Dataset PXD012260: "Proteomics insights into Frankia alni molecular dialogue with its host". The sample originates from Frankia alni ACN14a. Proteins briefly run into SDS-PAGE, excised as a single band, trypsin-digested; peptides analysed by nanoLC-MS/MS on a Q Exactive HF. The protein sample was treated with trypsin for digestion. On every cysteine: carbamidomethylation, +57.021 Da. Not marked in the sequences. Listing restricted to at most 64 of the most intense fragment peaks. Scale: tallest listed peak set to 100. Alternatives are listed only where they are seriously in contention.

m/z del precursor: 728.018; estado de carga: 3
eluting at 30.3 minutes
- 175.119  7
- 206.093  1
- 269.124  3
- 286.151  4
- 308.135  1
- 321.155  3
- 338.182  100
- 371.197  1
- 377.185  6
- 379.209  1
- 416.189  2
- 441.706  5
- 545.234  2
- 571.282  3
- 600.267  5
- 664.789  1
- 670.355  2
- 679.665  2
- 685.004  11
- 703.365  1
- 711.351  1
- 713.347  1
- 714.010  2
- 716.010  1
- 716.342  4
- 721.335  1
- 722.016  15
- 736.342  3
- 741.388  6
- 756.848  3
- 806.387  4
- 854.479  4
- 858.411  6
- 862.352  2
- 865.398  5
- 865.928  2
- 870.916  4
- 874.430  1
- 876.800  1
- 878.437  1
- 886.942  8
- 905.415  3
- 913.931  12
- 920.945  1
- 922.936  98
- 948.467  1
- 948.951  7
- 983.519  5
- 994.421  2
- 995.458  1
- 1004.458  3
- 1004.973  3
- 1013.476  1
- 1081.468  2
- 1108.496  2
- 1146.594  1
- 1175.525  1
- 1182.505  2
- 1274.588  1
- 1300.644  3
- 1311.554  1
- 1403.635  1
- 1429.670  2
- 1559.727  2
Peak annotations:
* 338.18 = y2
* 922.94 = b17++
* 722.02 = p-H2O+++
* 913.93 = b17-H2O++
* 685.00 = y18+++
* 175.12 = y1
* 948.95 = y17++
* 377.19 = y6++
* 741.39 = b7
* 983.52 = b9
* 600.27 = y10++
* 441.71 = y7++
* 286.15 = b2
* 854.48 = b8
* 806.39 = y14++
* 870.92 = y15++
* 571.28 = b5
* 269.12 = b2-NH3
* 1300.64 = b12
* 736.34 = y6-NH3
* 756.85 = y13++
* 321.16 = y2-NH3
* 1004.46 = b18++
* 670.36 = b6
* 1429.67 = b13
* 1081.47 = y9-NH3
* 416.19 = int GSRD
* 1182.51 = y10-NH3
* 994.42 = y8-NH3
* 995.46 = b18-H2O++
* 1311.55 = y11-NH3
* 721.34 = y12++
* 664.79 = y11++
* 371.20 = b7++
First choice: ERGVEVALETSEEGSRDYR [confident, 99%]
Mods: none | Intensity explained: 84% | Cleavages seen: 12 of 18 | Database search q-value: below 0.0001 | From protein: D-3-phosphoglycerate dehydrogenase (serA, Q0RDI9) | Protein positions: 391-409 | Species: Frankia alni | Observed mass: 2181.032 Da